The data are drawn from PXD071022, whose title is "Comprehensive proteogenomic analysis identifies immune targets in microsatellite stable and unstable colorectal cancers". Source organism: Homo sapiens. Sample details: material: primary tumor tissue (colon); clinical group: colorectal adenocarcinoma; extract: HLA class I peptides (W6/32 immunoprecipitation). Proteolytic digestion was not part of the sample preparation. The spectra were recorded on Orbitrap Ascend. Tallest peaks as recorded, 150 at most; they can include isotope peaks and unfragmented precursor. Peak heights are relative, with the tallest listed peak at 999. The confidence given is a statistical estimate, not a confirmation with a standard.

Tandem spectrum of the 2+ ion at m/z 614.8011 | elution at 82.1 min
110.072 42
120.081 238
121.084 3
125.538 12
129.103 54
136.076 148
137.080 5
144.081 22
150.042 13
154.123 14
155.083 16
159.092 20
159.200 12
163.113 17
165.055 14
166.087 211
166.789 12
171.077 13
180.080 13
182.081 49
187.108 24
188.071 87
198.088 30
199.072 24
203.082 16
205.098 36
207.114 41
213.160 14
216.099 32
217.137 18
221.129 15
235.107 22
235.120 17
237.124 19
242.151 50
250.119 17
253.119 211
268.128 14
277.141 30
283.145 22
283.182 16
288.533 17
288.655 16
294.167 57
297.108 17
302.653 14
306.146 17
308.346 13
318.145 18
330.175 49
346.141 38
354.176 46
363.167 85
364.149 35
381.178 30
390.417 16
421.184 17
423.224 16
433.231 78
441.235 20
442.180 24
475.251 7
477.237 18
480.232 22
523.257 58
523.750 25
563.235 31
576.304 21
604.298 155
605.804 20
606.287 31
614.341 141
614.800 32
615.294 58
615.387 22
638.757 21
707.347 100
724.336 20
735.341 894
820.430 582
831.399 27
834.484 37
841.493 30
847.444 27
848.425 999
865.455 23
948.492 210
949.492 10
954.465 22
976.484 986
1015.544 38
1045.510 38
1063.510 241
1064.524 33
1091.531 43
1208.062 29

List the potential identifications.
HRFYMIQSF
Confidence: secure

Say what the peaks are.
immonium H 110.072, immonium F 120.081, immonium F M+1 121.084, immonium Y 136.076, immonium Y M+1 137.080, y1 166.087, int(QS-H2O) 198.088, int(QS) 216.099, y2-H2O 235.107, int(IQ) 242.151, y2 253.119, b2-NH3 277.141, b2 294.167, b4 2+ 302.653, y3-H2O 363.167, y3-NH3 364.149, y3 381.178, b3-H2O 423.224, b3 441.235, int(FYM) 442.180, y4-NH3 477.237, b7-NH3 2+ 480.232, b8-H2O 2+ 523.257, b8-NH3 2+ 523.750, a4 576.304, b4 604.298, precursor-NH3 2+ 606.287, precursor 2+ 614.800, a5 707.347, b5 735.341, a6 820.430, b6-NH3 831.399, b6 848.425, a7 948.492, a7 M+1 949.492, b7 976.484, b8-H2O 1045.510, b8 1063.510, y8 1091.531

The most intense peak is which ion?
mz=848.425; ion=b6; description=the first 6 residues (HRFYMI), charge 1+

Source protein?
Cyclin-T1 (CCNT1, O60563), residues 67 to 75.

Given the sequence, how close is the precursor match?
Taking 614.8002 as the calculated m/z, the error equals +1.4 ppm.